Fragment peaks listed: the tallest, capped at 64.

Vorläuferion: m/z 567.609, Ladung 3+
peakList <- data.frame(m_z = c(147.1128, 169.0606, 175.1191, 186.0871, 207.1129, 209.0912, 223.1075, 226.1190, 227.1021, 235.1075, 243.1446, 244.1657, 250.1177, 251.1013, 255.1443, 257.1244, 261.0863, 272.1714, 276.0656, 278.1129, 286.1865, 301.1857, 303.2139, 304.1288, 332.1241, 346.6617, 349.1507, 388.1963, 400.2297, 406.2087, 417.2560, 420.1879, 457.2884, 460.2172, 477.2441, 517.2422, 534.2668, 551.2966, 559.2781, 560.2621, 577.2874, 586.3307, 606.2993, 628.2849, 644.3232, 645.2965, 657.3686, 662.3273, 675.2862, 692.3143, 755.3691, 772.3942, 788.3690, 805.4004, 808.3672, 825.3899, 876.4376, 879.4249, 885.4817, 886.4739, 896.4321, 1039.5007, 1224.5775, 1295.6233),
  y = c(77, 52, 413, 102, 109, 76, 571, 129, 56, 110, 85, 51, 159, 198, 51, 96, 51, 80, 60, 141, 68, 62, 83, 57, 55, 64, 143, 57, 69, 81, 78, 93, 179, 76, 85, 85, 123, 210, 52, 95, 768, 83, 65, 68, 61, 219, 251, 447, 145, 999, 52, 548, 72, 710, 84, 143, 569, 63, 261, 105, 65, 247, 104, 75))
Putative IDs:
1. KNYAGQYAIDC[Carbamidomethyl]NKR, probability 99%
Modified residues: carbamidomethylation on C11 | Cleavages seen: 12 of 13 | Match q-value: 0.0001 | Order taken from the database: K1-N2
Peaks accounted for: y5 692.3143 | y4 577.2874 | y6 805.4004 | y7 876.4376 | b6 662.3273 | y1 175.1191 | y8 1039.5007 | b6-NH3 645.2965 | int NY-CO 250.1177 | y5-NH3 675.2862 | b7 825.3899 | int NYA 349.1507 | int NY 278.1129 | b2-NH3 226.1190 | b5 534.2668 | int YA 235.1075 | int YA-CO 207.1129 | y10 1224.5775 | int GQ 186.0871 | int AGQ 257.1244 | y4-NH3 560.2621 | int YAGQ 420.1879 | b4 477.2441 | b2 243.1446 | b5-NH3 517.2422 | b7-NH3 808.3672 | y2 303.2139 | b3 406.2087 | y3 417.2560 | b4-NH3 460.2172 | y11 1295.6233 | y6-NH3 788.3690 | y3-NH3 400.2297 | y2-NH3 286.1865 | b8 896.4321 | y5++ 346.6617 | int DC[Carbamidomethyl] 276.0656 | b3-H2O 388.1963 | y4-H2O 559.2781

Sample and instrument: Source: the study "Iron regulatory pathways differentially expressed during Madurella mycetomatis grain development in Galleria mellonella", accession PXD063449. Taxonomy: Madurella mycetomatis. Recorded for this sample: strain: MM55; material: mycelia; treatment: iron limitation; time: 7 days; medium: iron-deplete yeast nitrogen base with glucose and glutamine, pH 6.5; extract: SDS lysate, FASP tryptic digest. Digested with trypsin. Spectra were acquired by HCD fragmentation; the instrument was Q Exactive.